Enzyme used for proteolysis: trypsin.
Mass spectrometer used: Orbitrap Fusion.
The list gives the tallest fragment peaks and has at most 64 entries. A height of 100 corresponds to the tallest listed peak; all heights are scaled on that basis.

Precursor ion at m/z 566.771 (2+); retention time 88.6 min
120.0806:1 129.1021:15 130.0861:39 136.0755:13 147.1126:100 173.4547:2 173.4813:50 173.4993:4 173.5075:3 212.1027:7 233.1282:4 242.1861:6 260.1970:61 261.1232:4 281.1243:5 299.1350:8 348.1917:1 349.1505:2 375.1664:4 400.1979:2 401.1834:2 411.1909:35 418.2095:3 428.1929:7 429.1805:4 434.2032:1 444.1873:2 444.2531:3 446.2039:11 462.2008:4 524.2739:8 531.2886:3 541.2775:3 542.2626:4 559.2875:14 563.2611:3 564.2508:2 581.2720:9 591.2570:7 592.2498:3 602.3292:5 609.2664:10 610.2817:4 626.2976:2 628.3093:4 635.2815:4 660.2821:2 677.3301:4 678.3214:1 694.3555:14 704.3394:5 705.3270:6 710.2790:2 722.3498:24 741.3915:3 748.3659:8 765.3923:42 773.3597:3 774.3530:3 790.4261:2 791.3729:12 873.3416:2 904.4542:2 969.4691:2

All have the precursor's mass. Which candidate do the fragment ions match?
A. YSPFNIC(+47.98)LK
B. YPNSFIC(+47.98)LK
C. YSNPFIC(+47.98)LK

It's B: YPNSFIC(+47.98)LK. b and y ions matched in the spectrum: 8 for A, 11 for B and 9 for C.

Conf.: probable
Peaks accounted for: 147.1126 y1; 260.1970 y2; 411.1909 y3; 524.2739 y4; 969.4691 y8; 261.1232 b2; 375.1664 b3; 462.2008 b4; 609.2664 b5; 722.3498 b6; 873.3416 b7; 129.1021 y1-H2O; 130.0861 y1-NH3; 242.1861 y2-H2O; 444.1873 b4-H2O; 591.2570 b5-H2O; 704.3394 b6-H2O; 705.3270 b6-NH3; 233.1282 a2; 434.2032 a4; 581.2720 a5; 694.3555 a6; 212.1027 internal-PN; 281.1243 internal-PNS-H2O; 299.1350 internal-PNS; 348.1917 internal-SFI; 349.1505 internal-NSF; 446.2039 internal-PNSF; 559.2875 internal-PNSFI; 710.2790 internal-PNSFIC(+47.98); 120.0806 imm F; 136.0755 imm Y